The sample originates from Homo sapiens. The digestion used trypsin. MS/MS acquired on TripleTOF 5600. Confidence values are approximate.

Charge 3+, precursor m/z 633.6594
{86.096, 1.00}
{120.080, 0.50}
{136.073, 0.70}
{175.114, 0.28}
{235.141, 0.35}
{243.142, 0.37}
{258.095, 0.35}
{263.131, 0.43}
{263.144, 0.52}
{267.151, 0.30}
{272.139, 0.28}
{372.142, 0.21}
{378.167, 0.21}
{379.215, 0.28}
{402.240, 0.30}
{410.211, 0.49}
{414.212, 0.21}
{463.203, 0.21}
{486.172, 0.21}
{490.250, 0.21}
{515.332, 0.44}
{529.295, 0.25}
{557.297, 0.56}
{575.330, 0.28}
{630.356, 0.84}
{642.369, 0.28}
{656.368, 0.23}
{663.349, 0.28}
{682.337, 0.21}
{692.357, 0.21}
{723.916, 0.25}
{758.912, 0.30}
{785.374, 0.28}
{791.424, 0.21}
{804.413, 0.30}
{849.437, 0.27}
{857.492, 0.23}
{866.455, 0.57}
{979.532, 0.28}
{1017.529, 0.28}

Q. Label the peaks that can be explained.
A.
86.096,L/I immonium
120.080,F immonium
136.073,Y immonium
235.141,a2
263.144,b2
272.139,y2-NH3
402.240,y3
410.211,b3
515.332,y4
630.356,y5
785.374,b6
857.492,y7
1017.529,y8

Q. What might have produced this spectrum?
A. YVFFLDPC(+57.02)NLDLINR
Match confidence: very strong

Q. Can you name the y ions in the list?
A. y3, y4, y5, y7 and y8.

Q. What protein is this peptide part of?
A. Choline transporter-like protein 1 (SLC44A1, Q8WWI5), residues 91 to 105.